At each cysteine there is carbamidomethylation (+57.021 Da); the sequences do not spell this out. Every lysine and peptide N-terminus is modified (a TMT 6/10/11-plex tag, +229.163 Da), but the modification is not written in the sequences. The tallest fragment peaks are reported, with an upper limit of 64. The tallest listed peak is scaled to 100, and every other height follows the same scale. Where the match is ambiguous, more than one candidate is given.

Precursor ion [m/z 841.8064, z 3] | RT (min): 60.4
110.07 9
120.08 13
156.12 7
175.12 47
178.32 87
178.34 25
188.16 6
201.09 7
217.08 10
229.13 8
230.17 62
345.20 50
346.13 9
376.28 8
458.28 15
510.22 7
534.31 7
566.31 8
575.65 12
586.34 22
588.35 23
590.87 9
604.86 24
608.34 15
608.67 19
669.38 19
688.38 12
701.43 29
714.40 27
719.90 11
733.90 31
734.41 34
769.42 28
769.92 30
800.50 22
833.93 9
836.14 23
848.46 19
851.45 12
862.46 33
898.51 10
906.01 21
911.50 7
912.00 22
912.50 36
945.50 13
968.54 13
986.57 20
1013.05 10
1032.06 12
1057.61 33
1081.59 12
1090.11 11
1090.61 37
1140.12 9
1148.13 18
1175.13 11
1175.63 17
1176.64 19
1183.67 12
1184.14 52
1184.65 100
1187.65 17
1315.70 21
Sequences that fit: {"DIQQHKEEAWVIGSVVAR": 0.99}
Modified residues: only the fixed ones
Formula: C107[13C]8H185N29[15N]2O32
Calculated monoisotopic mass: 2522.4011 Da
Share of listed intensity explained: 55%
Cleavages seen: 14 of 17
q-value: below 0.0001
Taxon: Homo sapiens
Order not fixed by the main ion series: G13-V15, V16-A17
Identified fragments: 110.07 (Imm-H), 175.12 (y1), 201.09 (int(EA)), 229.13 (y2-NH3), 230.17 (whole tag), 345.20 (b1), 458.28 (b2), 586.34 (b3), 588.35 (y6), 604.86 (b6 2+), 669.38 (b7 2+), 701.43 (y7), 714.40 (b4), 733.90 (b8 2+), 734.41 (b8 2+ iso1), 769.42 (b9 2+), 769.92 (b9 2+ iso1), 800.50 (y8), 836.14 (precursor-NH3 3+), 851.45 (b5), 862.46 (b10 2+), 912.00 (b11 2+), 912.50 (b11 2+ iso1), 968.54 (b12 2+), 986.57 (y9), 1032.06 (b14-NH3 2+), 1057.61 (y10), 1081.59 (b15-NH3 2+), 1090.11 (b15 2+), 1175.13 (b17 2+), 1175.63 (b17 2+ iso1), 1315.70 (y12)

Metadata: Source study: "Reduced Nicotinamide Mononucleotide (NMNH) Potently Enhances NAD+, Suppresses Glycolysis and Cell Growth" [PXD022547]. The sample derives from Homo sapiens. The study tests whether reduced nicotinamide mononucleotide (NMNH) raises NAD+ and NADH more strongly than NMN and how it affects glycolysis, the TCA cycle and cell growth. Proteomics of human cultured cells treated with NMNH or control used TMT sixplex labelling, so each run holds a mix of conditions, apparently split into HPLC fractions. Experimental condition: material: cultured cells. Digestion enzyme: trypsin. For these measurements the instrument was Orbitrap Fusion Lumos and fragmentation was done by HCD.